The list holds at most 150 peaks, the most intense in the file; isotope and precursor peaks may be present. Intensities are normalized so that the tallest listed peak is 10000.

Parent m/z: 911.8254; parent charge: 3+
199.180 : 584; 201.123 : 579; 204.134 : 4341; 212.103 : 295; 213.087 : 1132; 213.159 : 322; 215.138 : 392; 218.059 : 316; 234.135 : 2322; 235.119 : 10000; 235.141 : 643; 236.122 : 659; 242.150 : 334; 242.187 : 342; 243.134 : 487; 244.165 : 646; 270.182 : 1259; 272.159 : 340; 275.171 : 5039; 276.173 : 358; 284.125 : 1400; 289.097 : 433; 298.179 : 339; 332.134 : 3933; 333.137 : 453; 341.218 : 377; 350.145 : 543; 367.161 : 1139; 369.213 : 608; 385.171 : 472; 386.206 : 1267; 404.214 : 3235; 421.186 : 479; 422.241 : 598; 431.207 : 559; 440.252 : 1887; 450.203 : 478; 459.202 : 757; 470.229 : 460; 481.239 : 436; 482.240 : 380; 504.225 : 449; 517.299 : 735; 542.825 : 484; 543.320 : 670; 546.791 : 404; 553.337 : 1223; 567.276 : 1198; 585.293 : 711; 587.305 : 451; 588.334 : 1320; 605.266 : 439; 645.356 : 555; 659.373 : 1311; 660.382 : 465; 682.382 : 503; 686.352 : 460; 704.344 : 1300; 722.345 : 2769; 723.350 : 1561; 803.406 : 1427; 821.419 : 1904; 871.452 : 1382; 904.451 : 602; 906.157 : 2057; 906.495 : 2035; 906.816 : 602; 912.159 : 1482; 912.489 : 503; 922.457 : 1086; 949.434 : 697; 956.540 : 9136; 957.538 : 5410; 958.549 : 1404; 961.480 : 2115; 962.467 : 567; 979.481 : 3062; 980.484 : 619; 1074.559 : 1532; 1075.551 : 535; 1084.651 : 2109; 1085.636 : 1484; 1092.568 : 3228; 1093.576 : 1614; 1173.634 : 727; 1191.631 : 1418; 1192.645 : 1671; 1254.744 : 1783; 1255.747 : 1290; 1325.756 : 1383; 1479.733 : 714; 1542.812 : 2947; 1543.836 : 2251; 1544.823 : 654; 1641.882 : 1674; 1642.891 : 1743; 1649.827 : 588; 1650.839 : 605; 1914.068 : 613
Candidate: HPDATTVVTGIVGC(cam)AGLKPTVAAIEAGK (0.99)
Modifications: carbamidomethylation on C14 | Formula: C119H201N33O38S | Precursor error: +0.5 ppm | Share of listed intensity explained: 82% | Observed mass: 2732.454 Da
Ions assigned: 204.134 -> y2, 275.171 -> y3, 404.214 -> y4, 517.299 -> y5, 588.334 -> y6, 659.373 -> y7, 956.540 -> y10, 1084.651 -> y11, 542.825 -> y11++, 1254.744 -> y13, 1325.756 -> y14, 1542.812 -> y16, 1641.882 -> y17, 1192.645 -> y25++, 235.119 -> b2, 350.145 -> b3, 421.186 -> b4, 722.345 -> b7, 821.419 -> b8, 922.457 -> b9, 979.481 -> b10, 1092.568 -> b11, 546.791 -> b11++, 1191.631 -> b12, 1479.733 -> b15, 1649.827 -> b17, 386.206 -> y4-H2O, 332.134 -> b3-H2O, 504.225 -> b5-H2O, 605.266 -> b6-H2O, 704.344 -> b7-H2O, 803.406 -> b8-H2O, 904.451 -> b9-H2O, 961.480 -> b10-H2O, 481.239 -> b10-H2O++, 1074.559 -> b11-H2O, 1173.634 -> b12-H2O, 587.305 -> b12-H2O++, 906.157 -> p-NH3+++, 201.123 -> TV internal, 213.087 -> PD internal, 213.159 -> IV internal, 215.138 -> IE-CO internal, 218.059 -> GC(cam) internal, 242.150 -> AGL internal, 242.187 -> LK internal, 243.134 -> IE internal, 270.182 -> GIV internal, 272.159 -> TGI internal, 284.125 -> PDA internal, 289.097 -> GC(cam)A internal, 369.213 -> PTVA internal, 385.171 -> PDAT internal, 440.252 -> PTVAA internal, 553.337 -> PTVAAI internal, 236.122 -> b2 isotope, 276.173 -> y3 isotope, 333.137 -> b3-H2O isotope, 660.382 -> y7 isotope, 723.350 -> b7 isotope, 906.495 -> p-NH3+++ isotope, 957.538 -> y10 isotope, 958.549 -> y10 2nd isotope, 980.484 -> b10 isotope, 1093.576 -> b11 isotope, 1255.747 -> y13 isotope, 1642.891 -> y17 isotope, 1650.839 -> b17 isotope

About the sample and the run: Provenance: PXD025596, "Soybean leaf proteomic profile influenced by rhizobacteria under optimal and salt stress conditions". Sample source (organism): Glycine max. Protease for the digest: trypsin. MS/MS acquired on Q Exactive HF.